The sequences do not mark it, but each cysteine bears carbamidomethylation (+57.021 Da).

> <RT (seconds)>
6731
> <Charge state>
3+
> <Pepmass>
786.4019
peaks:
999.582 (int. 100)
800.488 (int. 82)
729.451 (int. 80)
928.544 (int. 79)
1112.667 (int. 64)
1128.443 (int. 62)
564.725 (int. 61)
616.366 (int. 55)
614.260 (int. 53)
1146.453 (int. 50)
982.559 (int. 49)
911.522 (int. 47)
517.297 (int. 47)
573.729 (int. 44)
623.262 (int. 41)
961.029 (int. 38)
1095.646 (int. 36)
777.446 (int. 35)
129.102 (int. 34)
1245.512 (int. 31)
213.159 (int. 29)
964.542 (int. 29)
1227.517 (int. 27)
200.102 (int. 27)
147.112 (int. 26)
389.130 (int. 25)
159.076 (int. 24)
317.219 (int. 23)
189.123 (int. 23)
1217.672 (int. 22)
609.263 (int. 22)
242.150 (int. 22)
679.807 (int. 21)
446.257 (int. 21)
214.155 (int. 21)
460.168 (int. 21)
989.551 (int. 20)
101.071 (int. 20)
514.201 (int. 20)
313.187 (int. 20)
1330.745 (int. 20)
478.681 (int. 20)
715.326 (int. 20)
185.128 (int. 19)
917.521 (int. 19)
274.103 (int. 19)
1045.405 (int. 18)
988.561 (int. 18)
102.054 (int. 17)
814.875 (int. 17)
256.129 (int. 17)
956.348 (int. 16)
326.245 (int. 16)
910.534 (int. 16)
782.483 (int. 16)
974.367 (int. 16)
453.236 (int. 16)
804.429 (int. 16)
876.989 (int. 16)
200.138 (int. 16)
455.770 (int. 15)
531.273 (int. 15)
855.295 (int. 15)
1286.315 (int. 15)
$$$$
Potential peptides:
1. TGDDAGD[-18.0106]GTTTATVLAQAIVAEGLK - long shot
2. TGDDAGDGT[-18.0106]TTATVLAQAIVAEGLK - long shot
3. TGDDAGDGTT[-18.0106]TATVLAQAIVAEGLK - long shot
4. TGDDAGDGTTT[-18.0106]ATVLAQAIVAEGLK - long shot
Peak identities for the leading candidate: 101.071 Q immonium | 102.054 E immonium | 129.102 y1-H2O | 147.112 y1 | 159.076 b2 | 185.128 internal LA | 200.102 internal AQ | 213.159 internal VL | 274.103 b3 | 313.187 internal LAQ | 317.219 y3 | 389.130 b4 | 446.257 y4 | 455.770 y9-H2O++ | 460.168 b5 | 517.297 y5 | 616.366 y6 | 729.451 y7 | 782.483 y8-H2O | 800.488 y8 | 910.534 y9-H2O | 911.522 y9-NH3 | 928.544 y9 | 974.367 b11 | 982.559 y10-NH3 | 999.582 y10 | 1045.405 b12 | 1095.646 y11-NH3 | 1112.667 y11 | 1128.443 b13-H2O | 1146.453 b13 | 1227.517 b14-H2O | 1245.512 b14

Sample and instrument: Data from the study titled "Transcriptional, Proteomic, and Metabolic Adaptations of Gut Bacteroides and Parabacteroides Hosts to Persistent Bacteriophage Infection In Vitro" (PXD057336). Digested with trypsin. Peptides were fragmented with HCD and the spectra were recorded on Orbitrap Exploris 480.